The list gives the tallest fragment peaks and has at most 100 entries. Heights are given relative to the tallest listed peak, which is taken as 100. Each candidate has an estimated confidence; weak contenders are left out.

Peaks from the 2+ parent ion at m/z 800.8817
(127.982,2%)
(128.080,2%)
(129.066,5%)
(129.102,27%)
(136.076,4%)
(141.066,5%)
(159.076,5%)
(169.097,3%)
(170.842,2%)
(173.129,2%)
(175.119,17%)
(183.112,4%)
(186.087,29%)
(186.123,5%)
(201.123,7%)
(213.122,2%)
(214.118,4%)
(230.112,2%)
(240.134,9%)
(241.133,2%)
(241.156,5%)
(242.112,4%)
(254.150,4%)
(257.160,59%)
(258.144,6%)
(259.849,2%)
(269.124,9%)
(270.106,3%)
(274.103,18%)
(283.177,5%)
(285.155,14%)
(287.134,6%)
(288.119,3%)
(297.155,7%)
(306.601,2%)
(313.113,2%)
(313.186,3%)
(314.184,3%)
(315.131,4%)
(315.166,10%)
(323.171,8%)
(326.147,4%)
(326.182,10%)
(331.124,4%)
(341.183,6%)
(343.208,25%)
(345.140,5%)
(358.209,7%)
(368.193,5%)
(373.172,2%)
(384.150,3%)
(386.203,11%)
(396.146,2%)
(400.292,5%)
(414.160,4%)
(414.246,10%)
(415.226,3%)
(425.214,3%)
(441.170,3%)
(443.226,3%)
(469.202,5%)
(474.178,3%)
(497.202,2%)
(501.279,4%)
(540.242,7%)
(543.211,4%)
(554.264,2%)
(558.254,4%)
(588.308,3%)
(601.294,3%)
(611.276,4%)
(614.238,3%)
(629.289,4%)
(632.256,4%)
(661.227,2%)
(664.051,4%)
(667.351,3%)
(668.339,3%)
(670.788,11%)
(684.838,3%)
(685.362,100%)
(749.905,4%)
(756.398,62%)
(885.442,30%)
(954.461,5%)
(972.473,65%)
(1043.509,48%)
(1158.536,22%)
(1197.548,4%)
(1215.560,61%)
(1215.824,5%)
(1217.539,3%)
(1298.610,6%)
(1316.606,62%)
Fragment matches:
mz,ion
175.119,y(1)
343.208,y(3)
414.246,y(4)
501.279,y(5)
588.308,y(6)
685.362,y(7)
756.398,y(8)
885.442,y(9)
972.473,y(10)
1043.509,y(11)
1158.536,y(12)
1215.560,y(13)
1316.606,y(14)
129.066,b(2)
186.087,b(3)
285.155,b(4)
386.203,b(5)
443.226,b(6)
558.254,b(7)
629.289,b(8)
326.182,y(3)-NH3
667.351,y(7)-H2O
668.339,y(7)-NH3
954.461,y(10)-H2O
1197.548,y(13)-H2O
368.193,b(5)-H2O
425.214,b(6)-H2O
540.242,b(7)-H2O
611.276,b(8)-H2O
257.160,a(4)
358.209,a(5)
415.226,a(6)
601.294,a(8)
141.066,internal TG-H2O
159.076,internal TG
169.097,internal AP
173.129,internal VT-CO
183.112,internal VT-H2O
201.123,internal VT
214.118,internal GGV
240.134,internal APA
258.144,internal GVT
270.106,internal ASE-H2O
274.103,internal TGD
288.119,internal ASE
315.166,internal GGVT
331.124,internal GDAS
345.140,internal TGDA
373.172,internal VTGD
Candidate: AGGVTGDASEAPSSAPAR (99%)
Chemical formula: C64H105N21O27
Bond coverage: 15 of 17
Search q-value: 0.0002
Protein: Uncharacterized protein (PTSG_04853, F2U9W3)
Residues: 288-305
Precursor neutral mass: 1599.749 Da
Order not shown by the fragments: A1-G2, P16-A17

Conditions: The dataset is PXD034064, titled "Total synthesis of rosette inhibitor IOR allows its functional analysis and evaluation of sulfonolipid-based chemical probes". Digest: trypsin.